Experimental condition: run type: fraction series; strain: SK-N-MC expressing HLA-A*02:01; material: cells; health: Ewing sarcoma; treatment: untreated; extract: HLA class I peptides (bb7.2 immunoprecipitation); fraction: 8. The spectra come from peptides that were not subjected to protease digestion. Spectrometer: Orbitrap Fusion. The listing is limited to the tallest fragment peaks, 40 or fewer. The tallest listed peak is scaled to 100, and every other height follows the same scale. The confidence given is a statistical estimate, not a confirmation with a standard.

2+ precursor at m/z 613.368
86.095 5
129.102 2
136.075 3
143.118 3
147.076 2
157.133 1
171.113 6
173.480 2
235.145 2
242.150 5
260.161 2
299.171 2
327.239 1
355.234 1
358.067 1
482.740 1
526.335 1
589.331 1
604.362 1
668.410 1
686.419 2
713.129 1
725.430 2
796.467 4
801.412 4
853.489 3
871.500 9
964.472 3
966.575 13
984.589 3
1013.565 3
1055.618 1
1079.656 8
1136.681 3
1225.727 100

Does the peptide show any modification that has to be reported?
No, nothing to report.

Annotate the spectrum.
147.076 y2, 260.161 y3, 686.419 y7, 871.500 y9, 984.589 y10, 1055.618 y11, 171.113 b2, 242.150 b3, 355.234 b4, 668.410 b7, 796.467 b8, 853.489 b9, 966.575 b10, 1079.656 b11, 1136.681 b12, 143.118 a2, 327.239 a4, 604.362 prec-H2O²⁺, 1225.727 prec, 299.171 int. LGQ, 86.095 Imm-L/I

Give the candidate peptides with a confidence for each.
VAALGQKQGILGA
Assignment confidence: 99%

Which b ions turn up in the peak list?
b2, b3, b4, b7, b8, b9, b10, b11 and b12.

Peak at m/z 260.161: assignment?
The signal at m/z 260.161 is annotated y3: the last 3 residues (LGA), charge 1+.

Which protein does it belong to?
Cell cycle and apoptosis regulator protein 2 (CCAR2, Q8N163), residues 132 to 144.

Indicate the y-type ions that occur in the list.
y2, y3, y7, y9, y10 and y11.